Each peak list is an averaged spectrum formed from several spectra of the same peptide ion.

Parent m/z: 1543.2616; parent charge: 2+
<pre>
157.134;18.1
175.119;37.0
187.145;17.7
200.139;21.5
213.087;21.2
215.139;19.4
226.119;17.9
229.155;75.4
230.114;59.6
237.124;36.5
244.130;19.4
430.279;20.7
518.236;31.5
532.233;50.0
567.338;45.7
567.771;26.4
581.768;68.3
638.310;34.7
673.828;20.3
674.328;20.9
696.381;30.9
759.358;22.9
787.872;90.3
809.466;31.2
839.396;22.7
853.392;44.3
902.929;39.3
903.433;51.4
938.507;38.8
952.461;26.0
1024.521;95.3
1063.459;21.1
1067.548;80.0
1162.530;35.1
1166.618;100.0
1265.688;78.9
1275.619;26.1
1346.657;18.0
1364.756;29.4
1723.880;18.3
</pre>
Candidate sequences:
  TYDAHRDGFVIAGGGGM(+15.99)VVVEELEHALAR: 0.99
PTMs: oxidation on M17
Molecular formula: C134H209N39O43S
Protein's organism: Escherichia coli
Peak identities:
175.119	y1
237.124	a2
430.279	y4
567.338	y5
696.381	y6
759.358	b15(2+)
787.872	b16(2+)
809.466	y7
938.507	y8
1063.459	b9
1067.548	y9
1162.530	b10
1166.618	y10
1265.688	y11
1275.619	b11
1346.657	b12
1364.756	y12

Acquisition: Taxon: Escherichia coli. Fragment ions were generated by HCD.